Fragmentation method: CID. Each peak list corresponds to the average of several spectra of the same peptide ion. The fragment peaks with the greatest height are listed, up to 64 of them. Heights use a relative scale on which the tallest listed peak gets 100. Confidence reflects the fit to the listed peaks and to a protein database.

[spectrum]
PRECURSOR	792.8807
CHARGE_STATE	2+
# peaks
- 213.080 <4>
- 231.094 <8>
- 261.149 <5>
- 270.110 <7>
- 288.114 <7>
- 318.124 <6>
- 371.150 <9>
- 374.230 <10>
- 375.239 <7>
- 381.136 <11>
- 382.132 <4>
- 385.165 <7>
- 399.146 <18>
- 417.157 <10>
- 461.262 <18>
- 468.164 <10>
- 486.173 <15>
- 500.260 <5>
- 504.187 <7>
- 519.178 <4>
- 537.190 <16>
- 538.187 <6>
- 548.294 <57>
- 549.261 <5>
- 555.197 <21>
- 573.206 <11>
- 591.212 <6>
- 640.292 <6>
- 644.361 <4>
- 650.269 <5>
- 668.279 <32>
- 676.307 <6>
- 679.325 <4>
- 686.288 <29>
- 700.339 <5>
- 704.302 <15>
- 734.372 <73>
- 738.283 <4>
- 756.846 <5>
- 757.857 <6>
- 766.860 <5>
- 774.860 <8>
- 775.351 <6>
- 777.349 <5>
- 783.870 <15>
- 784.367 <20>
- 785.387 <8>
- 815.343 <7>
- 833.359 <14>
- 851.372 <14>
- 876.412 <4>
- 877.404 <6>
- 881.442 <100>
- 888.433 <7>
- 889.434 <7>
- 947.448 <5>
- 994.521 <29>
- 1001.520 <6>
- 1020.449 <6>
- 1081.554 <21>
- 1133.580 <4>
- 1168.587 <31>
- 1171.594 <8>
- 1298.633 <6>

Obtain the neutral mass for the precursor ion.
With 1.00728 as the proton mass, (m/z − 1.00728) × 2 = 1583.747 Da.

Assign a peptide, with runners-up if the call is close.
#1 EGTESSIFWSSIGGK (confident, 99%)

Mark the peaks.
y3	261.149
y4	374.230
y5	461.262
y6	548.294
y7	734.372
y8	881.442
y9	994.521
y10	1081.554
y11	1168.587
b3	288.114
b4	417.157
b5	504.187
b6	591.212
b7	704.302
b8	851.372
b3-H2O	270.110
b4-H2O	399.146
b5-H2O	486.173
b6-H2O	573.206
b7-H2O	686.288
b8-H2O	833.359
a7	676.307
prec-H2O++	783.870
prec-NH3++	784.367
int. TE-H2O	213.080
int. TE	231.094
int. TES	318.124

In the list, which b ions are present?
b3, b4, b5, b6, b7 and b8.

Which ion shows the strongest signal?
mz=881.442; ion=y8; description=the last 8 residues (FWSSIGGK), charge 1+